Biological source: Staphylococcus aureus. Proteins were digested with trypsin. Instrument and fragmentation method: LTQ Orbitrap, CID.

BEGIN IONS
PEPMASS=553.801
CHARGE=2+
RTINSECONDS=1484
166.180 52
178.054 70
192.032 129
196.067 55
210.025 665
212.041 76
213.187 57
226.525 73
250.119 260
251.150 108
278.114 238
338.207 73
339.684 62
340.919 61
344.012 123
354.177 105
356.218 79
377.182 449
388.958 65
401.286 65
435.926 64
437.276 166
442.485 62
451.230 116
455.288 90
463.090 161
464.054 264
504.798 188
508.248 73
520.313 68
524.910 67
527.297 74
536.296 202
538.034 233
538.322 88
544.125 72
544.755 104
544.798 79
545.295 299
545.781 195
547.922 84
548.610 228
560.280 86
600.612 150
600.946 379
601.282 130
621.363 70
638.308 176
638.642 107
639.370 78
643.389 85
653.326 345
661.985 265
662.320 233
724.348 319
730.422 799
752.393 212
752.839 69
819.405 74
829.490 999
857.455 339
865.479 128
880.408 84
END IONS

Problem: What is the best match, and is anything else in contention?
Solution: NYVSNQLLR, probability 99%

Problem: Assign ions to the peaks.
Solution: {"a2": 250.119, "b2": 278.114, "b3": 377.182, "y3": 401.286, "precursor-H2O 2+": 544.798, "y5": 643.389, "y6": 730.422, "b7": 819.405, "y7": 829.490}